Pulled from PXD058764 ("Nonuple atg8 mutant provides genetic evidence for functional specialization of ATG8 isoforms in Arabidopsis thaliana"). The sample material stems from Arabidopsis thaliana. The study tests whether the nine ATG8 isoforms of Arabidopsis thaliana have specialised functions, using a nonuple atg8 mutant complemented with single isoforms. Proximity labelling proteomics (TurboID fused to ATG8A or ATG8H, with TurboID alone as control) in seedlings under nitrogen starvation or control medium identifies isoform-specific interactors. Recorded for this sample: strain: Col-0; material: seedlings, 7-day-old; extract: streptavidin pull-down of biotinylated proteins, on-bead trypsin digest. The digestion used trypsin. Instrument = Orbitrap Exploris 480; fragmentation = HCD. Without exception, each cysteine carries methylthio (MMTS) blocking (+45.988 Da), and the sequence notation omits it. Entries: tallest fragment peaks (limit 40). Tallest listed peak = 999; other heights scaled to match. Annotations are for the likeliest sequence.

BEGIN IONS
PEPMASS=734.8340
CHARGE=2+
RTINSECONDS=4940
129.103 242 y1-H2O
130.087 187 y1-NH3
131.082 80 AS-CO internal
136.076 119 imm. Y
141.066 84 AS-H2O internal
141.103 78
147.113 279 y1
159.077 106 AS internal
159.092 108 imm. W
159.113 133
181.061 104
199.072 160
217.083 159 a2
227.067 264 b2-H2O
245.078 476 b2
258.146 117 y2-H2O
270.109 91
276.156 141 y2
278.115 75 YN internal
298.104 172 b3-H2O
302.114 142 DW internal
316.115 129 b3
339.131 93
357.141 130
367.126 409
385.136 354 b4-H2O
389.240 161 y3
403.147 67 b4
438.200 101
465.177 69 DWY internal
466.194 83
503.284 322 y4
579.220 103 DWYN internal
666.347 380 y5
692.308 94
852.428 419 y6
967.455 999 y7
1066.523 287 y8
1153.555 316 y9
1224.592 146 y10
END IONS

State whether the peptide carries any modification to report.
None to report.

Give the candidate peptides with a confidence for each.
EDASVDWYNLEK (confident, 99%)

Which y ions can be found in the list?
y1, y2, y3, y4, y5, y6, y7, y8, y9 and y10.

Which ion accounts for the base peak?
m/z 967.455 is assigned as y7, that is, the last 7 residues (DWYNLEK), charge 1+.